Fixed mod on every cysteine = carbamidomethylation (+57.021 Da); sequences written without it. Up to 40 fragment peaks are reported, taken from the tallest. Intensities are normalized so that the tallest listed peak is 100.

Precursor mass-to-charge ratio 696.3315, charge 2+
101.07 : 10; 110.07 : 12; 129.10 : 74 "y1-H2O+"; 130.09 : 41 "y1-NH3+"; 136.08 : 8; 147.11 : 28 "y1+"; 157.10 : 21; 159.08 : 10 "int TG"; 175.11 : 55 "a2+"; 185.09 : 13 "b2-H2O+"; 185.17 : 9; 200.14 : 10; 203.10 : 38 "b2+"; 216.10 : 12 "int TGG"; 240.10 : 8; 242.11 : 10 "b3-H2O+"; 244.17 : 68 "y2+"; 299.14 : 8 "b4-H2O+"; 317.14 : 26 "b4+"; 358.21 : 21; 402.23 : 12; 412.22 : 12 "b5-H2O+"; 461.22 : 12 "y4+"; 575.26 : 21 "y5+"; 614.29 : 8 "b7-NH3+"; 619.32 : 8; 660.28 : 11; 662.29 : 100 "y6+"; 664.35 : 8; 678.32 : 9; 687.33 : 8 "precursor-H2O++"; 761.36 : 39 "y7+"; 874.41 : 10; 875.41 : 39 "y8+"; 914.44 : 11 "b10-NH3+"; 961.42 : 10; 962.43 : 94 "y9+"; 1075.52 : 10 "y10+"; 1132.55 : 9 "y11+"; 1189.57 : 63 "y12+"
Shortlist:
1. TTGGLSNVSNGCPK [confident, 99%]
Formula: C55H94N18O22S
Explained intensity: 83%
Bond coverage: 11 of 13
Precursor neutral mass: 1390.648 Da

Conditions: Digest: trypsin.